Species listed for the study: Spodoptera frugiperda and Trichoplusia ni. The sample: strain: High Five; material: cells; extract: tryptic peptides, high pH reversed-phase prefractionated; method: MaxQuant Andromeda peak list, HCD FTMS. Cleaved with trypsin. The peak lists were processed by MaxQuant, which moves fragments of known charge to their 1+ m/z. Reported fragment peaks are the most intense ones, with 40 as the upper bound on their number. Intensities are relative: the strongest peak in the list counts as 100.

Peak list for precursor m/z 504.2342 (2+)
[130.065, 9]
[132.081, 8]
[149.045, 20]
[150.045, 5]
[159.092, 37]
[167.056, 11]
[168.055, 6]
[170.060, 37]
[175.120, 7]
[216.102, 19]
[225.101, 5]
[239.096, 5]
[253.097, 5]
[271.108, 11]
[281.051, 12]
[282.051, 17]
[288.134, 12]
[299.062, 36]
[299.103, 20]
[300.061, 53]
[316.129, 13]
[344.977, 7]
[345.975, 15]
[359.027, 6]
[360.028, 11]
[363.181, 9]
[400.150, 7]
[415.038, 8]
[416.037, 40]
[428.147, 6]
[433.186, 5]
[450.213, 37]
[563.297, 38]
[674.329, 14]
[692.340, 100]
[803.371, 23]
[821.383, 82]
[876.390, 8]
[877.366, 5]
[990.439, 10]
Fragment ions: 692.340 = y6, 821.383 = y7, 563.297 = y5, 159.092 = immonium W, 450.213 = y4, 803.371 = y7-18, 674.329 = y6-18, 316.129 = b2, 288.134 = a2, 363.181 = y3, 175.120 = y1, 433.186 = y4-17
Best candidate: WEEISGMR
Reliability: near certain
Next best: none found
Modified residues: none | Formula: C43H66N12O14S | Calculated monoisotopic mass: 1006.4542 Da | Precursor error: -0.4 ppm | Explained intensity: 48%